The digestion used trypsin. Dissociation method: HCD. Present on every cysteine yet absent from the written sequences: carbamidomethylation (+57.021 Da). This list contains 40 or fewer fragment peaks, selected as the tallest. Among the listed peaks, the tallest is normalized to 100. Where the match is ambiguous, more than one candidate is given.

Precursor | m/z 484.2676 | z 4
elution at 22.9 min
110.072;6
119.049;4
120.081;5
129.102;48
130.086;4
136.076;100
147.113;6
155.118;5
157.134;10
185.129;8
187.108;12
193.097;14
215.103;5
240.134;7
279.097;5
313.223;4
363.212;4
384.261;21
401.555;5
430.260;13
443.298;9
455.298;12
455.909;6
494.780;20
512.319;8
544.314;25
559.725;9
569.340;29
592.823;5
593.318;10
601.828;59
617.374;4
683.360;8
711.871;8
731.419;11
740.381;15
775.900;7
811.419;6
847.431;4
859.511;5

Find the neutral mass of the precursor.
1933.041 Da, where the mass equals 4 times (m/z − 1.00728).

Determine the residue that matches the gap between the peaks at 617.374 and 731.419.
The distance between the peaks is 114.045, which fits the residue mass of asparagine (N), 114.043.

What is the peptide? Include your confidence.
KALAAGGYDVEKNNSRIK (almost certain, 99%)

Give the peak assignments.
147.113 = y1; 617.374 = y5; 731.419 = y6; 859.511 = y7; 430.260 = y7²⁺; 494.780 = y8²⁺; 544.314 = y9²⁺; 363.212 = y9³⁺; 601.828 = y10²⁺; 401.555 = y10³⁺; 683.360 = y11²⁺; 455.909 = y11³⁺; 711.871 = y12²⁺; 740.381 = y13²⁺; 775.900 = y14²⁺; 811.419 = y15²⁺; 313.223 = b3; 384.261 = b4; 455.298 = b5; 512.319 = b6; 569.340 = b7; 847.431 = b9; 129.102 = y1-H2O; 130.086 = y1-NH3; 592.823 = y10-H2O²⁺; 593.318 = b12-H2O²⁺; 157.134 = internal-AL-CO; 185.129 = internal-AL; 187.108 = internal-DV-CO; 215.103 = internal-DV; 279.097 = internal-YD; 136.076 = imm. Y

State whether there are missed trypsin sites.
Total missed: 3 (after K1, K12 and R16).